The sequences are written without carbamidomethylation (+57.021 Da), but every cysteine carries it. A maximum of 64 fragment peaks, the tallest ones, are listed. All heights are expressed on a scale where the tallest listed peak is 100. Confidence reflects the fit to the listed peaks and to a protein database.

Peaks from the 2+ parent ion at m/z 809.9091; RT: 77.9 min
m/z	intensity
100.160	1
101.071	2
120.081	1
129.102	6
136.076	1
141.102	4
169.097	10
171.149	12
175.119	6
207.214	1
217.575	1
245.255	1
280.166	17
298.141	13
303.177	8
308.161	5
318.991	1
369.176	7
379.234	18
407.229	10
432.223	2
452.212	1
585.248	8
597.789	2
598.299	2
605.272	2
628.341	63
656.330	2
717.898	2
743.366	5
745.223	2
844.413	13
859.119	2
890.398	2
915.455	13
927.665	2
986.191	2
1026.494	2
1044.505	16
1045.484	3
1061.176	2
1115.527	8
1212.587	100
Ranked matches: {"[Gln->pyro-Glu]-QPVVPAEATDPVEQR": 0.99}
Modifications: cyclisation to pyroglutamate on the N-terminus
Elemental formula: C70H111N19O25
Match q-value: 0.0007
Source protein: Cholecystokinin (Cck, P09240)
Residues: 21-35
Taxon: Mus musculus
Residues the ladder does not order: Q1-V3, P11-V12
Peak labels: Q immonium (101.071), int PA-CO (141.102), int PA (169.097), y1 (175.119), a3 (280.166), int PAE (298.141), y2 (303.177), b3 (308.161), int PAEA (369.176), a4 (379.234), b4 (407.229), y3 (432.223), int PAEATD (585.248), y11-H2O^2+ (597.789), y5 (628.341), y12^2+ (656.330), y6 (743.366), y7 (844.413), y8 (915.455), y9-H2O (1026.494), y9 (1044.505), y10 (1115.527), y11 (1212.587)

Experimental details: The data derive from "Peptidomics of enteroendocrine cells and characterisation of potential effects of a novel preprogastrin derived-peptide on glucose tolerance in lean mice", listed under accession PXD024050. Organism(s): Mus musculus. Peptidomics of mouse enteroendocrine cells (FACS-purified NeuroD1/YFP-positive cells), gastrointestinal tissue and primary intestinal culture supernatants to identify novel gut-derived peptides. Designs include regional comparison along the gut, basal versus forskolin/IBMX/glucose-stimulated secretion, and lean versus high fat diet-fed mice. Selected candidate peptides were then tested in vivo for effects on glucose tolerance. Undigested sample; no protease applied. Mass spectrometer: Q Exactive.